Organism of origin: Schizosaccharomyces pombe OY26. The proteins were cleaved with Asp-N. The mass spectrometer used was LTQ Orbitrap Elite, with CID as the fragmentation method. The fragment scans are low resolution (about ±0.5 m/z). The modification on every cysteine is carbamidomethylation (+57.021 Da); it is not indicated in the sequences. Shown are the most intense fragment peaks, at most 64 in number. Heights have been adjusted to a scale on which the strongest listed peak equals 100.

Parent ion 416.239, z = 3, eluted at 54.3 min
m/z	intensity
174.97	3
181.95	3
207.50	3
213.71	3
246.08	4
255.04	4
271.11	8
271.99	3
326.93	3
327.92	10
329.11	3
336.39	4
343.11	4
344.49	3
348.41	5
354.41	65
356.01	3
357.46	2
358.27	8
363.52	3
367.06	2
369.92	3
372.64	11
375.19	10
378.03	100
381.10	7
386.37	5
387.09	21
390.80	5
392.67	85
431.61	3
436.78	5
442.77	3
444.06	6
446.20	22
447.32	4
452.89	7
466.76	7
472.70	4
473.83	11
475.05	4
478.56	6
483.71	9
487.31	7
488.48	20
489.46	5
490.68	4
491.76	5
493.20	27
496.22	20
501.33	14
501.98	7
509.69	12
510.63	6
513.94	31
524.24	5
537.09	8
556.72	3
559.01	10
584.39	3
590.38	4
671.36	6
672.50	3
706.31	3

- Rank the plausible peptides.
    DRLRFIAERA | secure, 99%

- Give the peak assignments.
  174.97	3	unassigned
181.95	3	unassigned
207.50	3	unassigned
213.71	3	unassigned
246.08	4	y2
255.04	4	unassigned
271.11	8	b4^2 or y5-18^2
271.99	3	unassigned
326.93	3	unassigned
327.92	10	unassigned
329.11	3	unassigned
336.39	4	unassigned
343.11	4	unassigned
344.49	3	unassigned
348.41	5	unassigned
354.41	65	unassigned
356.01	3	unassigned
357.46	2	unassigned
358.27	8	unassigned
363.52	3	unassigned
367.06	2	unassigned
369.92	3	unassigned
372.64	11	unassigned
375.19	10	y3
378.03	100	y9^3
381.10	7	unassigned
386.37	5	unassigned
387.09	21	unassigned
390.80	5	unassigned
392.67	85	b6-18^2 or b6-17^2
431.61	3	unassigned
436.78	5	unassigned
442.77	3	unassigned
444.06	6	unassigned
446.20	22	y4
447.32	4	y4 iso1
452.89	7	unassigned
466.76	7	unassigned
472.70	4	unassigned
473.83	11	unassigned
475.05	4	unassigned
478.56	6	unassigned
483.71	9	unassigned
487.31	7	unassigned
488.48	20	y8^2
489.46	5	unassigned
490.68	4	unassigned
491.76	5	unassigned
493.20	27	unassigned
496.22	20	unassigned
501.33	14	b8^2
501.98	7	unassigned
509.69	12	unassigned
510.63	6	unassigned
513.94	31	unassigned
524.24	5	unassigned
537.09	8	unassigned
556.72	3	unassigned
559.01	10	unassigned
584.39	3	unassigned
590.38	4	unassigned
671.36	6	unassigned
672.50	3	unassigned
706.31	3	y6

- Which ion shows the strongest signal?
  m/z 378.03 is y9^3: the last 9 residues (RLRFIAERA), charge 3+.